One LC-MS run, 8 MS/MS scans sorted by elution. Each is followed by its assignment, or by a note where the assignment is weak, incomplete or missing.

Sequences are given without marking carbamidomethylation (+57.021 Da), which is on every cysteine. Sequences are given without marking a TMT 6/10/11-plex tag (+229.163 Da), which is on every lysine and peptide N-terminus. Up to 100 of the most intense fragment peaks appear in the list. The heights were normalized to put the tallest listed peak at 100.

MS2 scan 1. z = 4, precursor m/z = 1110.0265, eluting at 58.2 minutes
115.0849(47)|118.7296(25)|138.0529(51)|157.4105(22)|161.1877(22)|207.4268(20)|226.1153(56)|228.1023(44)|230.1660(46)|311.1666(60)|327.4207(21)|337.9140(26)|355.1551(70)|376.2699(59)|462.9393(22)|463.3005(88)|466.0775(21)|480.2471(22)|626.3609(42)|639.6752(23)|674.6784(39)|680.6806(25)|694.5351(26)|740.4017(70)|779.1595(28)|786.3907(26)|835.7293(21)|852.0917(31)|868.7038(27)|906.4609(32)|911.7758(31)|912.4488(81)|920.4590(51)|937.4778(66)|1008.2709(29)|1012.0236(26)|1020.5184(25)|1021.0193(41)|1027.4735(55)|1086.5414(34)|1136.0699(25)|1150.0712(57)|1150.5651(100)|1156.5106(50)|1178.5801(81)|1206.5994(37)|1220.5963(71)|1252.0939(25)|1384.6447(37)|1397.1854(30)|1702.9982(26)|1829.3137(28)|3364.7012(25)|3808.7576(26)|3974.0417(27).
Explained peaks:
| m/z | ion |
|---|---|
| 1150.57 | b_16²⁺ isotope |
| 463.30 | y_2 |
| 912.45 | y_6 |
| 1178.58 | b_17²⁺ |
| 355.16 | PQE internal |
| 740.40 | y_4 |
| 937.48 | b_6 |
| 311.17 | PVN internal |
| 376.27 | y_1 |
| 1150.07 | b_16²⁺ |
| 1027.47 | y_7 |
| 920.46 | b_6-NH3 |
| 1156.51 | y_8 |
| 230.17 | intact tag |
| 626.36 | y_3 |
| 1021.02 | b_14²⁺ isotope |
| 680.68 | b_14³⁺ |
| 1020.52 | b_14²⁺ |
| 1252.09 | b_18²⁺ |
Ranked matches:
#1 RYVSSDGTEKEEVTMQGM(+15.99)PQEPVNIEDGDNYSK selected as M+1 75%
#2 RYVSSDGTEKEEVTMQGM(+15.99)PQEPVN(+0.98)IEDGDNYSK 10%
Source protein: Ankyrin-2 (Ank2, Q8C8R3) | Protein positions: 3847-3879 | Organism: Mus musculus

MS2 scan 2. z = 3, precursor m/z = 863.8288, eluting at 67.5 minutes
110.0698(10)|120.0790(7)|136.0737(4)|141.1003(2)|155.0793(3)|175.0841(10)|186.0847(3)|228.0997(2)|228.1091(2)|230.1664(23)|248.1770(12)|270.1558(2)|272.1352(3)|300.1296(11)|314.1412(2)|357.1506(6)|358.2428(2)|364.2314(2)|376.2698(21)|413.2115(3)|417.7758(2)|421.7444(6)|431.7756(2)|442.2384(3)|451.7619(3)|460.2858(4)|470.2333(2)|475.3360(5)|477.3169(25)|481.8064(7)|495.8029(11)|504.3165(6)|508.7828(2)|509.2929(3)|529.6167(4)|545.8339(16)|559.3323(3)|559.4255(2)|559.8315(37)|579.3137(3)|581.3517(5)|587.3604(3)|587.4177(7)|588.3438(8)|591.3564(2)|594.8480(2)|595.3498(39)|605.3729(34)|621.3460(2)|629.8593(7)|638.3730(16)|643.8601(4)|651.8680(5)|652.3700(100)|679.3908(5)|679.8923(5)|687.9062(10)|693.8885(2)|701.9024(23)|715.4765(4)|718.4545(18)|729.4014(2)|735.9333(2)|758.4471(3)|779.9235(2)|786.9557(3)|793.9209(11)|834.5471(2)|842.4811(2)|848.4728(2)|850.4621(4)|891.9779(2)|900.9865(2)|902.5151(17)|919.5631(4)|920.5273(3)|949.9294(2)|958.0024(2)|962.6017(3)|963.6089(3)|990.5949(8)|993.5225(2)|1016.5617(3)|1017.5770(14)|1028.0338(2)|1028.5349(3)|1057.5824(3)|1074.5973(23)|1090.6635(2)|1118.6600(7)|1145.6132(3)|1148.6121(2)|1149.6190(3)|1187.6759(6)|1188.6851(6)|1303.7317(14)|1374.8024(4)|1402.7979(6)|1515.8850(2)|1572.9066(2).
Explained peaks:
| m/z | ion |
|---|---|
| 652.37 | b_8²⁺ |
| 595.35 | b_7²⁺ |
| 559.83 | b_6²⁺ |
| 605.37 | y_3 |
| 477.32 | y_2 |
| 1074.60 | y_7 |
| 701.90 | b_9²⁺ |
| 230.17 | intact tag |
| 376.27 | y_1 |
| 718.45 | y_4 |
| 902.52 | y_5-H2O |
| 1303.73 | b_8 |
| 1017.58 | y_6 |
| 300.13 | PW(+15.99) internal |
| 495.80 | b_5²⁺ |
| 588.34 | y_3-NH3 |
| 990.59 | b_5 |
| 120.08 | imm F |
| 587.42 | b_1 |
| 1118.66 | b_6 |
| 1402.80 | b_9 |
| 357.15 | GPW(+15.99) internal |
| 1188.69 | y_8 isotope |
| 1187.68 | y_8 |
| 643.86 | b_8-NH3²⁺ |
| 1374.80 | a_9 |
| 460.29 | b_4²⁺ |
| 715.48 | b_2 |
| 919.56 | b_4 |
| 920.53 | y_5 |
| 155.08 | GP internal |
| 758.45 | b_10²⁺ |
| 451.76 | y_5-H2O²⁺ |
| 509.29 | y_6²⁺ |
| 587.36 | y_3-H2O |
| 272.14 | PW(+15.99)-CO internal |
| 963.61 | a_5 isotope |
| 962.60 | a_5 |
| 413.21 | PW(+15.99)I internal |
| 786.96 | b_11²⁺ |
| 186.08 | AN internal |
| 358.24 | b_2²⁺ |
| 993.52 | y_16-NH3²⁺ |
| 431.78 | b_3²⁺ |
| 1090.66 | a_6 |
| 1515.89 | b_10 |
| 470.23 | IGPW(+15.99) internal |
| 559.43 | a_1 |
| 834.55 | a_3 |
| 314.14 | QAN internal |
| 1572.91 | b_11 |
Ranked matches:
#1 KQFGAQANVIGPW(+15.99)IQTK 75%

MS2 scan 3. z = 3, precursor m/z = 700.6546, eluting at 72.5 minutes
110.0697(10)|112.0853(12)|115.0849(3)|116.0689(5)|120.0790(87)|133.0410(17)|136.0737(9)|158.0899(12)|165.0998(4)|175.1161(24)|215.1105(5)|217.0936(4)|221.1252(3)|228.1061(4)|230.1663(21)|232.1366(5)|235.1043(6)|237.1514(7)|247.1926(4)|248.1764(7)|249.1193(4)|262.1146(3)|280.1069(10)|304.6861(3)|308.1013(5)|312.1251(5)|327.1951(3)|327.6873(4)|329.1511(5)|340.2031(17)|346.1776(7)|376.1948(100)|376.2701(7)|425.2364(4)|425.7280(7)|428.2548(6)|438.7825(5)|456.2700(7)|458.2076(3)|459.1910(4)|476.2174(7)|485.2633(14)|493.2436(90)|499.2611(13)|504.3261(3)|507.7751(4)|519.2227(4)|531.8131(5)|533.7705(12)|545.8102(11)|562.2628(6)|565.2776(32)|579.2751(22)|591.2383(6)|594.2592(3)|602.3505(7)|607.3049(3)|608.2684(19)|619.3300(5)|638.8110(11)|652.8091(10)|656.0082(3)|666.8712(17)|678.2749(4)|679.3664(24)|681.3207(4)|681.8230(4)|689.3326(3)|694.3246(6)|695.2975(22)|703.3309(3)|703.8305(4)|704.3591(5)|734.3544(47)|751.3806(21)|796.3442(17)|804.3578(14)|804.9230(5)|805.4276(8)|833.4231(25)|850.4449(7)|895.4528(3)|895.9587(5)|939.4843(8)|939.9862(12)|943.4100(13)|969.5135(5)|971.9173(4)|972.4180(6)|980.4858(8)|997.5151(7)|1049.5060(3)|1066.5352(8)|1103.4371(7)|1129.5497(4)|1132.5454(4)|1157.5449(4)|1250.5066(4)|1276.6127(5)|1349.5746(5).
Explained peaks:
| m/z | ion |
|---|---|
| 376.19 | b_4²⁺ |
| 493.24 | y_4 |
| 120.08 | imm F |
| 734.35 | b_4-NH3 |
| 833.42 | b_5-NH3 |
| 175.12 | y_1 |
| 695.30 | y_6 |
| 579.28 | b_7²⁺ |
| 230.17 | intact tag |
| 751.38 | b_4 |
| 608.27 | y_5 |
| 133.04 | imm C(cam) |
| 796.34 | y_7 |
| 804.36 | b_11²⁺ |
| 943.41 | y_8 |
| 499.26 | b_6²⁺ |
| 158.09 | y_1-NH3 |
| 112.09 | imm R-NH3 |
| 280.11 | FC-CO internal |
| 652.81 | b_8²⁺ |
| 136.07 | imm Y |
| 980.49 | b_6-NH3 |
| 425.73 | b_5²⁺ |
| 476.22 | y_4-NH3 |
| 237.15 | b_2²⁺ |
| 997.52 | b_6 |
| 850.44 | b_5 |
| 1103.44 | y_9 |
| 346.18 | y_3 |
| 456.27 | b_2-NH3 |
| 694.32 | b_9-H2O²⁺ |
| 591.24 | y_5-NH3 |
| 969.51 | a_6 |
| 232.14 | y_2 |
| 619.33 | b_3-NH3 |
| 1349.57 | y_11 |
| 329.15 | y_3-NH3 |
| 215.11 | y_2-NH3 |
| 308.10 | FC internal |
| 1129.55 | a_7 |
| 1157.54 | b_7 |
| 678.27 | y_6-NH3 |
| 703.83 | b_9²⁺ isotope |
| 1250.51 | y_10 |
| 249.12 | FT internal |
| 703.33 | b_9²⁺ |
| 221.13 | FT-CO internal |
| 262.11 | FN internal |
Ranked matches:
#1 SRYDVFCFTSN(+0.98)FNGR 99%
Precursor mass error: -14.9 ppm | Source protein: Hyaluronan and proteoglycan link protein 1 (Hapln1, Q9QUP5) | Protein positions: 248-262 | Organism: Mus musculus

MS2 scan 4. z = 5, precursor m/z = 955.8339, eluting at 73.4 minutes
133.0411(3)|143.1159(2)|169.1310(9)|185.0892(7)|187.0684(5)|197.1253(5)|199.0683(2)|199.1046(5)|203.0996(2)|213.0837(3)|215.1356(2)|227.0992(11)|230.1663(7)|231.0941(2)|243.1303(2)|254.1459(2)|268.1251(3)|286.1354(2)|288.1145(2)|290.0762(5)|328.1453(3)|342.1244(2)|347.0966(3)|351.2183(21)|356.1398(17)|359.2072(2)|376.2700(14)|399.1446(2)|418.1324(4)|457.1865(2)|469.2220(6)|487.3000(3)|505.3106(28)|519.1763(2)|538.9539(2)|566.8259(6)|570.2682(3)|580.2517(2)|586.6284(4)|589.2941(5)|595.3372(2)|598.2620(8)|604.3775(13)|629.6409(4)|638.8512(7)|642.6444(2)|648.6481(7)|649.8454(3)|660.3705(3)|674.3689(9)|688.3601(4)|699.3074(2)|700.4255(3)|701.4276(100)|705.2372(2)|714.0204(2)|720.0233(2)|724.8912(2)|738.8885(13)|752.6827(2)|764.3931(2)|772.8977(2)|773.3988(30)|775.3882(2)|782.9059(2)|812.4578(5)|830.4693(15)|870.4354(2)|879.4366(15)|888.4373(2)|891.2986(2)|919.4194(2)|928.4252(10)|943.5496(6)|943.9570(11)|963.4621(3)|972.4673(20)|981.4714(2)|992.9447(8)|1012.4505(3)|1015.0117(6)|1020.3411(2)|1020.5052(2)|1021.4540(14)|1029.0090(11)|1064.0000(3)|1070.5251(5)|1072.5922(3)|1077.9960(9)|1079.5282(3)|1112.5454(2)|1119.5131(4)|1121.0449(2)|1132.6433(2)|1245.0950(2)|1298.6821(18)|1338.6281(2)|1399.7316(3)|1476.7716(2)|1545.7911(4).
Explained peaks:
| m/z | ion |
|---|---|
| 701.43 | y_4 |
| 773.40 | b_11-H3PO4²⁺ |
| 505.31 | y_2 |
| 351.22 | y_4²⁺ |
| 972.47 | b_15-H3PO4²⁺ |
| 1298.68 | y_9 |
| 356.14 | PEE internal |
| 879.44 | b_13-H3PO4²⁺ |
| 830.47 | y_5 |
| 1021.45 | b_15²⁺ |
| 376.27 | y_1 |
| 738.89 | b_10²⁺ |
| 604.38 | y_3 |
| 227.10 | PE internal |
| 943.96 | b_14-H3PO4²⁺ |
| 1029.01 | b_16-H3PO4²⁺ |
| 928.43 | b_13²⁺ |
| 169.13 | PV-CO internal |
| 674.37 | b_9²⁺ |
| 1078.00 | b_16²⁺ |
| 598.26 | PEELE internal |
| 992.94 | b_14²⁺ |
| 638.85 | b_8²⁺ |
| 230.17 | intact tag |
| 185.09 | PD-CO internal |
| 943.55 | y_6 |
| 566.83 | b_6²⁺ |
| 469.22 | PEEL internal |
| 197.13 | PV internal |
| 589.29 | b_3 |
| 812.46 | y_5-H2O |
| 199.10 | TP internal |
| 290.08 | EC internal |
| 187.07 | EG internal |
| 418.13 | CEQ internal |
| 1119.51 | b_17-H2O²⁺ |
| 688.36 | b_4 |
| 1545.79 | b_11-H3PO4 |
| 213.08 | PD internal |
| 1079.53 | b_17-H3PO4²⁺ |
| 660.37 | a_4 |
| 649.85 | y_9²⁺ |
| 1072.59 | y_7 |
| 347.10 | GEC internal |
| 487.30 | y_2-H2O |
| 133.04 | imm C(cam) |
| 1399.73 | y_10 |
| 328.15 | TPE internal |
| 1012.45 | b_15-H2O²⁺ |
| 231.09 | TE internal |
| 457.19 | TPEE internal |
| 243.13 | EL internal |
| 919.42 | b_13-H2O²⁺ |
| 764.39 | y_11²⁺ |
| 359.21 | b_1 |
| 775.39 | b_5 |
| 399.14 | PDEG internal |
| 1132.64 | b_6 |
| 203.10 | TT internal |
| 215.14 | IT internal |
| 519.18 | CEQT internal |
| 595.34 | b_7²⁺ |
| 342.12 | PDE internal |
| 1245.10 | b_20-H3PO4²⁺ |
| 1476.77 | b_10 |
| 288.11 | SAE internal |
Ranked matches:
#1 ETEVSKGSAES(+79.97)PDEGITTTEGEGECEQTPEELEPVEK 99%
Precursor mass error: -14.7 ppm | Source protein: Microtubule-associated protein 1B (Map1b, P14873) | Protein positions: 878-914 | Organism: Mus musculus

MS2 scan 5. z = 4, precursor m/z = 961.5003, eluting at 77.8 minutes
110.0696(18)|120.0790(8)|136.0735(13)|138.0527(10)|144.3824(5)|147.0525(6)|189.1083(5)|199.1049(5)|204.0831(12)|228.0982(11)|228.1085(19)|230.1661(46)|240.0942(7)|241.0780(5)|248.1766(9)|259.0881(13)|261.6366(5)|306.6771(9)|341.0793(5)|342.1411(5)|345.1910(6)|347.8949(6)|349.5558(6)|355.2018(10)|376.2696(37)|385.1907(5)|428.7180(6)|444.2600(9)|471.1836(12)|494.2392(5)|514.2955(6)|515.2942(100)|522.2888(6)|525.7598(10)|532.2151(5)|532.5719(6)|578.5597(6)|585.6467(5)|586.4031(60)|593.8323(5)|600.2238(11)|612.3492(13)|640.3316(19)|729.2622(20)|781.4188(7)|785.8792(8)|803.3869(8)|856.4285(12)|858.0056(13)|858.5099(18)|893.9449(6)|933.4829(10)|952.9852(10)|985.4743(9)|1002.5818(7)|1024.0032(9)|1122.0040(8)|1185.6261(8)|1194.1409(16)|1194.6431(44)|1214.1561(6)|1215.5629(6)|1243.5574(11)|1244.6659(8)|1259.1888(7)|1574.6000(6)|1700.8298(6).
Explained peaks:
| m/z | ion |
|---|---|
| 515.29 | b_3 |
| 586.40 | y_3 |
| 230.17 | intact tag |
| 1194.64 | y_18²⁺ isotope |
| 376.27 | y_1 |
| 729.26 | PPM(+15.99)EEE internal |
| 858.51 | y_11²⁺ isotope |
| 1194.14 | y_18²⁺ |
| 858.01 | y_11²⁺ |
| 612.35 | b_4 |
| 856.43 | b_6 |
| 471.18 | PPM(+15.99)E internal |
| 1243.56 | b_9 |
| 600.22 | PPM(+15.99)EE internal |
| 985.47 | b_7 |
| 444.26 | b_2 |
| 1185.63 | y_18-NH3²⁺ |
| 1002.58 | y_14²⁺ |
| 345.19 | b_1 |
| 1215.56 | a_9 |
| 342.14 | PPM(+15.99) internal |
Ranked matches:
#1 DVAPPM(+15.99)EEEIVPGNDTTSPKETETTLPIK selected as M+1 90%
Source protein: Microtubule-associated protein 4 (Map4, P27546) | Protein positions: 328-356 | Organism: Mus musculus

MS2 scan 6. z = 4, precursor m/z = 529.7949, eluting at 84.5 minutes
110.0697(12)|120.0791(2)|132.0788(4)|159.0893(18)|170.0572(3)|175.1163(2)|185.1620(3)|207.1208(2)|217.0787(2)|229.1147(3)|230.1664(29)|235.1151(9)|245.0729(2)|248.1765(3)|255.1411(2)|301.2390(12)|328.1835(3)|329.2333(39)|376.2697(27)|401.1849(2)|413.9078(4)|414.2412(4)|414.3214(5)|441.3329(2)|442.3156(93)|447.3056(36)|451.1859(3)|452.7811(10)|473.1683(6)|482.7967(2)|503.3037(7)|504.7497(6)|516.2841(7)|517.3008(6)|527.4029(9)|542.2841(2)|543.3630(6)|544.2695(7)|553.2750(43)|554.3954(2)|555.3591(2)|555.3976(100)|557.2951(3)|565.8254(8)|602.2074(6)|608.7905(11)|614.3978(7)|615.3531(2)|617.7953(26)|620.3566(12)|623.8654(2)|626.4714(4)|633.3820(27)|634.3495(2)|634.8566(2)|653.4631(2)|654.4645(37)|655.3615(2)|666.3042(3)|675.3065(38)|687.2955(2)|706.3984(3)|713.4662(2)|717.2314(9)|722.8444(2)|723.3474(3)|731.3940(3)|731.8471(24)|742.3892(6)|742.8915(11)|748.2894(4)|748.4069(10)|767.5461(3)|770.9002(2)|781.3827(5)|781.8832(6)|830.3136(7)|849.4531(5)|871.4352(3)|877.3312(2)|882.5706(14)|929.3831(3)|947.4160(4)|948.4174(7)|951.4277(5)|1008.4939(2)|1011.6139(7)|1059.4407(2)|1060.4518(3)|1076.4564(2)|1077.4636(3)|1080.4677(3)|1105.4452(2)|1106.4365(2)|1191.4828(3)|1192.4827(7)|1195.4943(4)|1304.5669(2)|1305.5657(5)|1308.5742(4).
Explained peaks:
| m/z | ion |
|---|---|
| 555.40 | b_3 |
| 442.32 | b_2 |
| 553.28 | y_7²⁺ |
| 329.23 | b_1 |
| 675.31 | y_9²⁺ |
| 654.46 | b_4 |
| 447.31 | y_2 |
| 230.17 | intact tag |
| 376.27 | y_1 |
| 633.38 | y_3 |
| 617.80 | y_8²⁺ |
| 731.85 | y_10²⁺ |
| 159.09 | imm W |
| 882.57 | b_6 |
| 110.07 | imm H |
| 301.24 | a_1 |
| 608.79 | y_8-H2O²⁺ |
| 235.12 | PH internal |
| 527.40 | a_3 |
| 1011.61 | b_7 |
| 544.27 | y_7-H2O²⁺ |
| 742.39 | b_11²⁺ |
| 473.17 | PHTD(+21.98) internal |
| 781.88 | y_11²⁺ isotope |
| 504.75 | y_6²⁺ |
| 781.38 | y_11²⁺ |
| 414.32 | a_2 |
| 626.47 | a_4 |
| 229.11 | ID internal |
| 666.30 | y_9-H2O²⁺ |
| 723.35 | y_10-H2O²⁺ isotope |
| 767.55 | b_5 |
| 328.18 | VID internal |
| 871.44 | y_5 |
| 207.12 | PH-CO internal |
| 245.07 | DE internal |
| 722.84 | y_10-H2O²⁺ |
| 217.08 | DE-CO internal |
| 1008.49 | y_6 |
Ranked matches:
#1 VLLVIDEPHTDWAK with a sodium ion in place of a proton (+21.982 Da) (unlocalised) 90%
Source protein: Synapsin-1 (Syn1, O88935) | Protein positions: 115-128 | Organism: Mus musculus

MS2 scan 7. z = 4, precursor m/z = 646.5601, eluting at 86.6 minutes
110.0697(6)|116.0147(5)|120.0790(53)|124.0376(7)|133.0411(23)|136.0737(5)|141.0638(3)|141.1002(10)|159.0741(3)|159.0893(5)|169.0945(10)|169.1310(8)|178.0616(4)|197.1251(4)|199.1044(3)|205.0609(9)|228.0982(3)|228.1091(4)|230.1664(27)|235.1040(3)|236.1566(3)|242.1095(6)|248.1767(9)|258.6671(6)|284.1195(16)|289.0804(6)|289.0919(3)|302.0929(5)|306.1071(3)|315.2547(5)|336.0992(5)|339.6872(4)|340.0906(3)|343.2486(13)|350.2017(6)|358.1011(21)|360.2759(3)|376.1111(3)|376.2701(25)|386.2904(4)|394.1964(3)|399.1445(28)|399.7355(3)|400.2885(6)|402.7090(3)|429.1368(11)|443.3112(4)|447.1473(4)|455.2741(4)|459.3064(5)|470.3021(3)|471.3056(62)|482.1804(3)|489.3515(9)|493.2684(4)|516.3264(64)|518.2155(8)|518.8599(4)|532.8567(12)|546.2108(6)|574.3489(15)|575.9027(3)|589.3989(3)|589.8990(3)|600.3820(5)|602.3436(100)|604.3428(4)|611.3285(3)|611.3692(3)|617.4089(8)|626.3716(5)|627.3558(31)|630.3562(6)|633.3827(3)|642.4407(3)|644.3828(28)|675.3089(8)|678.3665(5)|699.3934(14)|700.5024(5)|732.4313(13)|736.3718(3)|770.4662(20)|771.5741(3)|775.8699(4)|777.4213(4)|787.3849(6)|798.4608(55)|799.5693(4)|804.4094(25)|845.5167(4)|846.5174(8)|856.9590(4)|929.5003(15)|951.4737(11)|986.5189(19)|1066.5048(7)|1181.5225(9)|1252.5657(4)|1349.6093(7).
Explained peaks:
| m/z | ion |
|---|---|
| 602.34 | b_3 |
| 516.33 | y_3 |
| 471.31 | b_2 |
| 798.46 | b_5 |
| 120.08 | imm F |
| 627.36 | y_4-NH3 |
| 644.38 | y_4 |
| 399.14 | PADD internal |
| 230.17 | intact tag |
| 376.27 | y_1 |
| 804.41 | y_5 |
| 133.04 | imm C(cam) |
| 770.47 | a_5 |
| 986.52 | b_7 |
| 284.12 | PAD internal |
| 574.35 | a_3 |
| 929.50 | b_6 |
| 699.39 | b_4 |
| 343.25 | b_1 |
| 951.47 | y_6 |
| 169.09 | PA internal |
| 141.10 | PA-CO internal |
| 205.06 | GM(+15.99) internal |
| 1181.52 | y_8 |
| 675.31 | y_10²⁺ |
| 169.13 | PV-CO internal |
| 1066.50 | y_7 |
| 1349.61 | y_10 |
| 258.67 | y_3²⁺ |
| 787.38 | y_5-NH3 |
| 546.21 | PADDF internal |
| 459.31 | y_2 |
| 302.09 | ADD internal |
| 336.10 | MGM(+15.99) internal |
| 626.37 | y_4-H2O |
| 315.25 | a_1 |
| 1252.57 | y_9 |
| 197.13 | PV internal |
| 443.31 | a_2 |
| 306.11 | GM(+15.99)T internal |
| 402.71 | y_5²⁺ |
| 141.06 | GT(-18.01) internal |
| 394.20 | y_5-NH3²⁺ |
| 199.10 | TP internal |
| 289.09 | CQ internal |
Ranked matches:
#1 LQMPVMGM(+15.99)TPADDFCQGT(-18.01)K 90%
Precursor mass error: -11.4 ppm | Source protein: Dihydropyrimidinase-related protein 4 (Dpysl4, O35098) | Protein positions: 76-94 | Organism: Mus musculus

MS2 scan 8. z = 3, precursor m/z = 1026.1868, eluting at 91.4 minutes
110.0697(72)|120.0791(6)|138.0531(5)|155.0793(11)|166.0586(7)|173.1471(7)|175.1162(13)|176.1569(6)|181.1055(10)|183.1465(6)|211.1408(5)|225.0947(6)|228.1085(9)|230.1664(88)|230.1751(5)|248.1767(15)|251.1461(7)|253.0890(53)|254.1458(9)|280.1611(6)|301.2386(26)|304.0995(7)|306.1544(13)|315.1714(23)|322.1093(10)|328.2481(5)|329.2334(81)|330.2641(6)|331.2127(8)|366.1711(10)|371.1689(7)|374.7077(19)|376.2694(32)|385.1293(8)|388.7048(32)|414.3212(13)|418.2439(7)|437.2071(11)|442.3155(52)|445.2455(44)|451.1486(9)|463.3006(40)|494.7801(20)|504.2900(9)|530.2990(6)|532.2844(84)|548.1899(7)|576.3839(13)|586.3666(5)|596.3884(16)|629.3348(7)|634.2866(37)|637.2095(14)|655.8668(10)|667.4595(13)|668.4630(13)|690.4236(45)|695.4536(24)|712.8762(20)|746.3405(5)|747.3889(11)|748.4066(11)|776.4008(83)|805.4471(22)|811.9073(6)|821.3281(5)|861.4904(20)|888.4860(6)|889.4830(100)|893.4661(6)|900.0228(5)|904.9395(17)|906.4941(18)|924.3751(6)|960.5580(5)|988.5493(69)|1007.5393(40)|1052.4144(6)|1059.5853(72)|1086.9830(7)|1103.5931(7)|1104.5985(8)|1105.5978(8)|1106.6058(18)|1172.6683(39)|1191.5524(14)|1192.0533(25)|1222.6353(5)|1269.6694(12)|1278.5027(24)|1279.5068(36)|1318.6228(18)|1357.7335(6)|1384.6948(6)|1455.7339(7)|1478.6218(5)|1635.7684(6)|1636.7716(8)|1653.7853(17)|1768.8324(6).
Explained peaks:
| m/z | ion |
|---|---|
| 230.17 | intact tag |
| 329.23 | b_1 |
| 442.32 | b_2 |
| 634.29 | y_5 |
| 1279.51 | y_11 isotope |
| 301.24 | a_1 |
| 695.45 | b_5 |
| 1278.50 | y_11 |
| 596.39 | b_4 |
| 306.15 | y_2 |
| 414.32 | a_2 |
| 668.46 | a_5 isotope |
| 667.46 | a_5 |
| 175.12 | y_1 |
| 1636.77 | y_12 isotope |
| 1635.77 | y_12 |
| 1052.41 | y_9 |
| 120.08 | imm F |
Ranked matches:
#1 VIPGVPICFEVKPEESSDAQEMR selected as M+1 90%
Source protein: Neuropeptide Y receptor type 5 (Npy5r, O70342) | Protein positions: 349-371 | Organism: Mus musculus

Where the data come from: Source organism: Mus musculus. Sample details: run type: fraction series; material: striatum; mixed conditions: vehicle + L-dopa and sitagliptin + L-dopa; fraction: fraction 07. The proteins had been digested by trypsin. Spectra from Orbitrap Exploris 240, fragmentation method HCD.